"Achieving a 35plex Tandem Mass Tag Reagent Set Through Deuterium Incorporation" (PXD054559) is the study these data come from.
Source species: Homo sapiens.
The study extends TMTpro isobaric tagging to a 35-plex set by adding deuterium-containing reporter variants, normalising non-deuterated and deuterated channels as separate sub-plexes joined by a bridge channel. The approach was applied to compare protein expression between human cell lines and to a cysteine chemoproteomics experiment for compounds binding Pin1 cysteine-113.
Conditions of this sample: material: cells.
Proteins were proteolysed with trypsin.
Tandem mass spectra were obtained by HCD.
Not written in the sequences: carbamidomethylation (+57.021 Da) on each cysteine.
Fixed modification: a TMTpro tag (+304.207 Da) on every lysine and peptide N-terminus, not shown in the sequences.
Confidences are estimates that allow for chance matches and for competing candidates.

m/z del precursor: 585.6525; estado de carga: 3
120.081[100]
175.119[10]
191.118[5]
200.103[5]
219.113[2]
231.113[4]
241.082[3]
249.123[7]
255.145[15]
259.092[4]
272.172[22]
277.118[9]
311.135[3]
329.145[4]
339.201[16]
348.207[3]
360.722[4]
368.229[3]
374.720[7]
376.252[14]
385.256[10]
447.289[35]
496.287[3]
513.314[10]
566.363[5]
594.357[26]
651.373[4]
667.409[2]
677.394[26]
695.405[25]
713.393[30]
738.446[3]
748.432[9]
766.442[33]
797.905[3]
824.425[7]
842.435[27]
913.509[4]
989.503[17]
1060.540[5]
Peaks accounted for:
* 120.08 = immonium F
* 447.29 = b2
* 766.44 = b5
* 713.39 = y6
* 842.44 = y7
* 594.36 = b3
* 677.39 = b4-H2O
* 695.41 = b4
* 272.17 = y2
* 989.50 = y8
* 339.20 = QLP internal
* 255.15 = y2-NH3
* 376.25 = b1
* 175.12 = y1
* 513.31 = y4
* 385.26 = y3
* 277.12 = FE internal
* 748.43 = b5-H2O
* 249.12 = FT internal
* 824.43 = y7-H2O
* 1060.54 = y9
* 200.10 = AQ internal
* 566.36 = a3
* 191.12 = AF-CO internal
* 231.11 = FT-H2O internal
* 329.15 = EAQ internal
* 913.51 = b6
* 259.09 = EE internal
* 311.14 = EAQ-H2O internal
* 738.45 = a5
* 368.23 = y3-NH3
* 496.29 = y4-NH3
* 241.08 = EE-H2O internal
* 219.11 = AF internal
* 667.41 = a4
Assignment: AAFTAFEEAQLPR (prob. 99%)
Chemical formula: C74[13C]7H124N18[15N]2O23; Monoisotopic mass: 1753.9324 Da; Error: +1.9 ppm; Intensity explained: 96%; Bonds covered: 11 of 12; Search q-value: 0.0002; Protein match: Coiled-coil domain-containing protein 124 (CCDC124, Q96CT7); Residues: 171-183; Order taken from the database: E8-A9